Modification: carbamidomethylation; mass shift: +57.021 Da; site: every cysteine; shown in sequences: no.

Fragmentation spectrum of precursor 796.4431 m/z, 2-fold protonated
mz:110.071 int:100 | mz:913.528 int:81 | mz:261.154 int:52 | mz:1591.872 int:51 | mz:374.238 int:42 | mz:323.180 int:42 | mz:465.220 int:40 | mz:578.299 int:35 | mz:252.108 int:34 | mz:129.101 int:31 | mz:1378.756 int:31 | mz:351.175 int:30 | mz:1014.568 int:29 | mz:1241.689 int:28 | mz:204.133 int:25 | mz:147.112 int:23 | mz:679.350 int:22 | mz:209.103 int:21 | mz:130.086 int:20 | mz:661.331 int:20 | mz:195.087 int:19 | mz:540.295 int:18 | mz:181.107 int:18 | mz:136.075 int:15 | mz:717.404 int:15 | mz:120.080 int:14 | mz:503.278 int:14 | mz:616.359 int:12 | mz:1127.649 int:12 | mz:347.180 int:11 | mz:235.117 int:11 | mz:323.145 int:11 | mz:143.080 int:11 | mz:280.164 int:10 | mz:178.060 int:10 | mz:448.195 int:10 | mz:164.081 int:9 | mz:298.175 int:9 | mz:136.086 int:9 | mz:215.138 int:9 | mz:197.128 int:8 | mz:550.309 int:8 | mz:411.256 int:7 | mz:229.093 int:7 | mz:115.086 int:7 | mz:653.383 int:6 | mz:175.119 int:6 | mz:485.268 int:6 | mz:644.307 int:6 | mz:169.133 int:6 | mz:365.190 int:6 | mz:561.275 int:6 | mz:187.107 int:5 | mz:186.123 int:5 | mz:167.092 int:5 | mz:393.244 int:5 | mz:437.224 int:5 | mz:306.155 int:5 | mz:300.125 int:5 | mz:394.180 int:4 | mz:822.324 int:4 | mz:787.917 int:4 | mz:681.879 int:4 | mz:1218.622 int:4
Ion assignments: y1+ +K at 147.112; y2+ +G at 204.133; y3+ +G at 261.154; y4+ +L at 374.238; y5+ +E at 503.278; y6+ +L at 616.359; y7+ +T at 717.404; y9+ +PV at 913.528; y10+ +T at 1014.568; y11+ +L at 1127.649; y12+ +N at 1241.689; y13+ +H at 1378.756; b2+ +AA at 143.080; b4+ +AH at 351.175; b5+ +N at 465.220; b6+ +L at 578.299; b7+ +T at 679.350; b12+ at 1218.622; y1-H2O+ at 129.101; y1-NH3+ at 130.086; y2-NH3+ at 187.107; y5-H2O+ at 485.268; b5-NH3+ at 448.195; b6-NH3+ at 561.275; b7-H2O+ at 661.331; a2+ at 115.086; a3+ at 186.123; a4+ at 323.180; a5+ at 437.224; a6+ at 550.309; precursor-NH3++ at 787.917; precursor+ at 1591.872; internal-PV-CO at 169.133; internal-AH-CO at 181.107; internal-PV at 197.128; internal-AH at 209.103; internal-LT at 215.138; internal-HN at 252.108; internal-TPV-H2O at 280.164; internal-TPV at 298.175; internal-AHN at 323.145; internal-HNL at 365.190; internal-AAHN at 394.180; internal-LTPV at 411.256; internal-PVTLE at 540.295; internal-PVTLEL at 653.383; immonium H at 110.071
Candidate peptides:
#1 AAAHNLTPVTLELGGK [0.99]
PTMs: none
Theoretical neutral mass: 1590.8730 Da
Error: -0.8 ppm
Intensity explained: 87%
Bonds covered: 13 of 15
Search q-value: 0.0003
Precursor neutral mass: 1590.872 Da

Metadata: The protease here was trypsin. Spectra were acquired on Q Exactive. The software merged each recognised isotope cluster into one peak at charge 1.